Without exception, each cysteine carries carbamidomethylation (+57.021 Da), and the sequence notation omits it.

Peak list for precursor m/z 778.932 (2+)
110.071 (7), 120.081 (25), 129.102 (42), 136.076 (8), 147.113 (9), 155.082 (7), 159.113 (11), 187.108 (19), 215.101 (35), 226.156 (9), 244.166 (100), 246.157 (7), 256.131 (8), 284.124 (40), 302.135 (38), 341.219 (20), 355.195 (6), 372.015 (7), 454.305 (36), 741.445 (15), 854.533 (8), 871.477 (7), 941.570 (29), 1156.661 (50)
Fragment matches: 147.11 (y1) | 244.17 (y2) | 454.31 (y4) | 741.45 (y7) | 854.53 (y8) | 941.57 (y9) | 1156.66 (y11) | 215.10 (b2) | 302.14 (b3) | 129.10 (y1-H2O) | 226.16 (y2-H2O) | 284.12 (b3-H2O) | 187.11 (a2)
Potential peptides:
1. VDSVSQSLSSLPIPK (confidence 0.99)
Mods: none
Chemical formula: C68H117N17O24
Share of listed intensity explained: 79%
Bonds covered: 9 of 14
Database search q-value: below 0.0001
Neutral mass: 1555.849 Da
Residues the ladder does not order: V1-D2, S5-Q6, S9-L11, P12-I13

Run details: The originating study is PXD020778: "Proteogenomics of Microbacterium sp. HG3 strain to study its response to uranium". Material from Microbacterium sp. was analysed. The sample: strain: HG3. The proteins had been digested by trypsin. What were the spectra measured on? Q Exactive HF.